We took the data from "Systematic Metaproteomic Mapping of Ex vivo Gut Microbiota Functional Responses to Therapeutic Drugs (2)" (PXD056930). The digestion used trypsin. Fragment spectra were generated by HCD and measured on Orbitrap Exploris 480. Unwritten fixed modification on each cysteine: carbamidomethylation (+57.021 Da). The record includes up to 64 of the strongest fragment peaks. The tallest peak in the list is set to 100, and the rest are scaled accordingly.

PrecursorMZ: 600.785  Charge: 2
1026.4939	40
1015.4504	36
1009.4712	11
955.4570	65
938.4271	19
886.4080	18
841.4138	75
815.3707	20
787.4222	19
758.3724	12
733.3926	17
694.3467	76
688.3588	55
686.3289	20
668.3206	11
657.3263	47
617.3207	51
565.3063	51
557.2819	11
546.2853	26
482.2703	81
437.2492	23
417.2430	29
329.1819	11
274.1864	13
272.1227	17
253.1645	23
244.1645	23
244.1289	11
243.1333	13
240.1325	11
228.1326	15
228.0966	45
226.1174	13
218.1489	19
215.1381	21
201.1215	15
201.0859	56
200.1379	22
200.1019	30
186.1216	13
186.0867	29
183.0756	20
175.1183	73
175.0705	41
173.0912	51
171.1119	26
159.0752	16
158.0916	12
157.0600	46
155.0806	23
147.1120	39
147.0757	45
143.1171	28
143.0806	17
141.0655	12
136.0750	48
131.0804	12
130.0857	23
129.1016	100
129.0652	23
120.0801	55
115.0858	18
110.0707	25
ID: SSANFEQYVR
Certainty: secure
Chemical formula: C52H77N15O18
Backbone bonds with an ion: 8 of 9
Neutral mass: 1199.555 Da
Identified fragments:
175.1183 → y1
274.1864 → y2
437.2492 → y3
565.3063 → y4
694.3467 → y5
841.4138 → y6
955.4570 → y7
1026.4939 → y8
175.0705 → b2
158.0916 → y1-NH3
938.4271 → y7-NH3
1009.4712 → y8-NH3
157.0600 → b2-H2O
228.0966 → b3-H2O
147.0757 → a2
120.0801 → imm(F)
136.0750 → imm(Y)